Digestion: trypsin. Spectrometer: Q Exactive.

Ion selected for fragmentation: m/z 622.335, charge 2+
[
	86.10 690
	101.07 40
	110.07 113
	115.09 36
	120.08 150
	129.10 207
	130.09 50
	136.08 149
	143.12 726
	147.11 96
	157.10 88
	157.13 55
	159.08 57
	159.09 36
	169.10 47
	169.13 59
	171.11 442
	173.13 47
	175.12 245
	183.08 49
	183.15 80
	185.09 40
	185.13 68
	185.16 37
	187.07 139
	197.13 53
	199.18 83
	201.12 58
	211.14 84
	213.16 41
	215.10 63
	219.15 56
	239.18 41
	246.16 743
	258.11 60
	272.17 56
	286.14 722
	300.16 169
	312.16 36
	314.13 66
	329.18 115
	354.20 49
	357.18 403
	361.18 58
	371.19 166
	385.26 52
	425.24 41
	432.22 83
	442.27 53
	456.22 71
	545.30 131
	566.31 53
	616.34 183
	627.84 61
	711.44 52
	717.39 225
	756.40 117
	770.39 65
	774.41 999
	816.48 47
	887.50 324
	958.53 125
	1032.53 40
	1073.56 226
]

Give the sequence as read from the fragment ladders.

The uncharged mass of the precursor at m/z 622.335 (2+) is 1242.655 Da.

y ladder as read from the C-terminus, with water plus a proton (19.018) as the base:
y1 175.12: +156.10 = R
y2 246.16: +71.04 = A
y3 361.18: +115.02 = D
y4 432.22: +71.04 = A
y5 545.30: +113.08 = L/I
y6 616.34: +71.04 = A
y7 717.39: +101.05 = T
y8 774.41: +57.02 = G
y9 887.50: +113.09 = L/I
y10 958.53: +71.03 = A
y11 1073.56: +115.03 = D
MH+ minus the last y ion: 170.10 = possibly A + V, or G + L/I (order not shown)

b series | from N-terminus | start H+ (1.007):
b2 171.11: +170.10 = possibly A + V, or G + L/I (order not shown)
b3 286.14: +115.03 = D
b4 357.18: +71.04 = A

The steps fix [170.10]DALGTALADAR, where a mass stands for residues that they leave open. Mass does not tell L from I, so L stands for either.

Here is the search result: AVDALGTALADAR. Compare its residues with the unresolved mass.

170.10 = AV (calculated 170.106)
Calculated mass 1242.657 Da; observed 1242.655 Da.

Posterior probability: 0.99
Peaks accounted for: 86.10 (L/I immonium) | 143.12 (a2) | 157.13 (AL-CO internal) | 159.08 (GT internal) | 171.11 (b2) | 175.12 (y1) | 185.13 (AL internal) | 187.07 (DA internal) | 215.10 (VD internal) | 246.16 (y2) | 258.11 (ADA internal) | 286.14 (b3) | 300.16 (DAL internal) | 329.18 (a4) | 357.18 (b4) | 361.18 (y3) | 371.19 (ALAD internal) | 432.22 (y4) | 545.30 (y5) | 616.34 (y6) | 717.39 (y7) | 756.40 (y8-H2O) | 774.41 (y8) | 887.50 (y9) | 958.53 (y10) | 1073.56 (y11)